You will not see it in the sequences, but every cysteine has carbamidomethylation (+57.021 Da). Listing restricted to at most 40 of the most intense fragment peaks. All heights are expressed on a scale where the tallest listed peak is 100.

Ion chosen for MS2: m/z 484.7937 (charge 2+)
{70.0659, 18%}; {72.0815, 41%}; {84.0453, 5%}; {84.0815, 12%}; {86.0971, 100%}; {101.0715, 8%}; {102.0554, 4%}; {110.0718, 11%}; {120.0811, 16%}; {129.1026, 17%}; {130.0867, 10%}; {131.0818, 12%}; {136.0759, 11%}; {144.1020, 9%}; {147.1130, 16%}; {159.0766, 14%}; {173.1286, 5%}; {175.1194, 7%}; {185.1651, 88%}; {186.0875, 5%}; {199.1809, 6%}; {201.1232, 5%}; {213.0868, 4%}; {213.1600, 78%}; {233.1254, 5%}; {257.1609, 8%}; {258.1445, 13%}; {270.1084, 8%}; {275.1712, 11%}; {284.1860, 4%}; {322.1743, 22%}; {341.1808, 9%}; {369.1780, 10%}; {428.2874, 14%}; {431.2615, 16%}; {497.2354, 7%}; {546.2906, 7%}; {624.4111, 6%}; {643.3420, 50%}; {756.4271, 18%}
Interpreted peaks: 147.1130 (y_1+ +K), 275.1712 (y_2+ +Q), 431.2615 (y_4+ +GV), 546.2906 (y_5+ +D), 643.3420 (y_6+ +P), 322.1743 (y_6++), 756.4271 (y_7+ +L), 213.1600 (b_2+ +VL), 129.1026 (y_1-H2O+), 130.0867 (y_1-NH3+), 257.1609 (y_2-H2O+), 258.1445 (y_2-NH3+), 185.1651 (a_2+), 213.0868 (internal-PD), 270.1084 (internal-PDG), 369.1780 (internal-PDGV), 497.2354 (internal-PDGVQ), 70.0659 (imm(P)), 72.0815 (imm(V)), 84.0453 (imm(Q-NH3)), 84.0815 (imm(K-NH3)), 86.0971 (imm(L/I)), 101.0715 (imm(Q))
Best hit: VLLPDGVQK
Reliability: 99%
Chemical formula: C44H77N11O13 | Error: +2.7 ppm | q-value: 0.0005 | Measured neutral mass: 967.573 Da | Order not fixed by the main ion series: V1-L2, G6-V7

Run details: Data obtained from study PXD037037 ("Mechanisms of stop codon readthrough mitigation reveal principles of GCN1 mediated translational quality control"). The study's record names Caenorhabditis elegans and Homo sapiens. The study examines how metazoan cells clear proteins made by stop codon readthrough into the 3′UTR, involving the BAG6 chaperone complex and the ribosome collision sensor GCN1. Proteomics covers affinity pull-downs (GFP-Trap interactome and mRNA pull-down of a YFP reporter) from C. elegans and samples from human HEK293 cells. Proteins were proteolysed with trypsin. How were the spectra acquired? On Q Exactive HF, using HCD.